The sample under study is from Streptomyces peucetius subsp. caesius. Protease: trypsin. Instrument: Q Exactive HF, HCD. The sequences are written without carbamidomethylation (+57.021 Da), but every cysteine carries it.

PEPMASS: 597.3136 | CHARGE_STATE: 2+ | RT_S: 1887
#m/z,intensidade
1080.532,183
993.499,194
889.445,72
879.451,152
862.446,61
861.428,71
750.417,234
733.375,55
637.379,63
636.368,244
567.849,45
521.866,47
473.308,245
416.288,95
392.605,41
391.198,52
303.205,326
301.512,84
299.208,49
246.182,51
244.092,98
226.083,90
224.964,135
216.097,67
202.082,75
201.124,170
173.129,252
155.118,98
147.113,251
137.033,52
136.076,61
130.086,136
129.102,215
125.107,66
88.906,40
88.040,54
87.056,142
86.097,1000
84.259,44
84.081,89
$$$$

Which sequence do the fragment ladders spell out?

The precursor sits at m/z 597.3136 with charge 2+, so the neutral mass is 1192.613 Da.

y ions, from the C-terminus, starting at water plus a proton (19.018):
y1 147.113: +128.095 = K
y2 246.182: +99.069 = V
y3 303.205: +57.023 = G
y4 416.288: +113.083 = L/I
y5 473.308: +57.020 = G
y6 636.368: +163.060 = Y
y7 750.417: +114.049 = N
y8 879.451: +129.034 = E
y9 993.499: +114.048 = N
y10 1080.532: +87.033 = S
Difference between MH+ and the last y ion: 113.09 = L/I

The assignment is LSNENYGIGVK, and calculation gives its mass as 1192.609 Da. Telling L from I takes more than these masses.

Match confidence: 0.99
Interpreted peaks: 86.097 (imm(L/I)) | 303.205 (y3) | 173.129 (a2) | 147.113 (y1) | 473.308 (y5) | 636.368 (y6) | 750.417 (y7) | 129.102 (y1-H2O) | 993.499 (y9) | 1080.532 (y10) | 201.124 (b2) | 879.451 (y8) | 87.056 (imm(N)) | 130.086 (y1-NH3) | 244.092 (NE internal) | 416.288 (y4) | 226.083 (NE-H2O internal) | 84.081 (imm(K-NH3)) | 202.082 (SN internal) | 216.097 (NE-CO internal) | 136.076 (imm(Y)) | 391.198 (YGIG internal) | 246.182 (y2)